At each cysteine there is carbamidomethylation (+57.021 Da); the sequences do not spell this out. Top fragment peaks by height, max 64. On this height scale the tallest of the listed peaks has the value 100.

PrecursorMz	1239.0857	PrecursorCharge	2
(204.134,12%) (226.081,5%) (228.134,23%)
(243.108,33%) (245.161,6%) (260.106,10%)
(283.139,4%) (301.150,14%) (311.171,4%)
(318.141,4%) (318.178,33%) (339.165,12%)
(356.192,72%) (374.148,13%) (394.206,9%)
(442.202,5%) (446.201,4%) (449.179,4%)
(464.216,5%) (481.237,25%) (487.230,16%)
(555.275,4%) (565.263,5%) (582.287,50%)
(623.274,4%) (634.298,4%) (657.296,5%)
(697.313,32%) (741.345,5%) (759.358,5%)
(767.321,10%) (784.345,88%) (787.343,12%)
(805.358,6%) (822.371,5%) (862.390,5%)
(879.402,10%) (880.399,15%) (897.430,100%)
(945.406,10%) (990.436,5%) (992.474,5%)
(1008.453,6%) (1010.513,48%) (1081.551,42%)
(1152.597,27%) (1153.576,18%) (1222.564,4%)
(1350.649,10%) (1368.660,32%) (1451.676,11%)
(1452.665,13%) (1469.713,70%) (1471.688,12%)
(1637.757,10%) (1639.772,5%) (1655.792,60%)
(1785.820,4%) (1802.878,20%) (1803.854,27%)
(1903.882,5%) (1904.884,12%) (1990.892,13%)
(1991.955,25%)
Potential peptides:
- LNQMSTFWTESAAILSDTYNGK 99%
Mods: none; Intensity explained: 81%; Bond coverage: 18 of 21; Protein's organism: Streptococcus mutans; Observed mass: 2476.157 Da; Residues the ladder does not order: L1-N2, E10-S11, G21-K22
Peak annotations:
204.134: y2
228.134: b2
243.108: int NQ
260.106: int QM
301.150: y3-NH3
318.178: y3
339.165: b3-NH3
356.192: b3
374.148: int NQM
464.216: y4-NH3
481.237: y4
487.230: b4
565.263: y5-NH3
582.287: y5
657.296: b6-H2O
697.313: y6
767.321: y7-NH3
784.345: y7
805.358: b7-NH3
822.371: b7
880.399: y8-NH3
897.430: y8
990.436: b8-H2O
1008.453: b8
1010.513: y9
1081.551: y10
1152.597: y11
1350.649: y13-H2O
1368.660: y13
1452.665: y14-NH3
1469.713: y14
1637.757: y15-H2O
1655.792: y15
1785.820: y16-NH3
1802.878: y16
1903.882: y17
1904.884: y17 M+1

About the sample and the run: This sample is of Streptococcus mutans serotype C origin. Recorded for this sample: material: cytoplasmic membrane; medium: Terleckyj defined medium; genotype: srtA deletion. Digestion was done with trypsin. Instrument for these spectra: Q Exactive HF.